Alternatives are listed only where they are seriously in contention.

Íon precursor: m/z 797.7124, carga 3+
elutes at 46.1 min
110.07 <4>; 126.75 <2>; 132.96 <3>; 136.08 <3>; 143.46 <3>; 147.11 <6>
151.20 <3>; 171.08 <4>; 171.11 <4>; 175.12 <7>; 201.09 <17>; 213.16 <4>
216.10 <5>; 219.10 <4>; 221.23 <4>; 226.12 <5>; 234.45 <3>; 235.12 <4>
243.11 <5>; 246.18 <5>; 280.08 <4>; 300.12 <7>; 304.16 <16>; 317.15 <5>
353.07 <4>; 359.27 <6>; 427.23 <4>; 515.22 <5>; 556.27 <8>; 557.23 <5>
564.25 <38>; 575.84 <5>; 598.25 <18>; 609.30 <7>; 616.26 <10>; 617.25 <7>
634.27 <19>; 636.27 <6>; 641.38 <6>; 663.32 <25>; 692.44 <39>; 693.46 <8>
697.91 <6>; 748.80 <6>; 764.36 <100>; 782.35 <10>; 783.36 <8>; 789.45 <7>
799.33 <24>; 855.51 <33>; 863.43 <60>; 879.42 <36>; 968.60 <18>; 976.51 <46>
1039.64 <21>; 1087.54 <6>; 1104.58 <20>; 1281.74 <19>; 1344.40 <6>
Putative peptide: TSETNTPQGNQEQLVTVMEER, highly likely, 90%
Modifications: none
Cleavages seen: 9 of 20
Protein: Ninein (NIN, Q8N4C6)
Protein positions: 2019-2039
Taxon: Homo sapiens
Measured neutral mass: 2390.115 Da
Stretches of unproven order: T1-T6, P7-E12, M18-E19
Explained peaks: 764.36 y6, 863.43 y7, 976.51 y8, 564.25 y4, 879.42 y15²⁺, 663.32 y5, 1104.58 y9, 634.27 b6, 304.16 y2, 616.26 b6-H2O, 300.12 b3-H2O, 175.12 y1, 1087.54 y9-NH3, 226.12 PQ internal, 216.10 TN internal, 243.11 NQ internal, 317.15 TNT internal, 171.08 b2-H2O, 213.16 LV internal

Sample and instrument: Species sampled: Homo sapiens. The digest was prepared with trypsin. Fragmentation technique: HCD.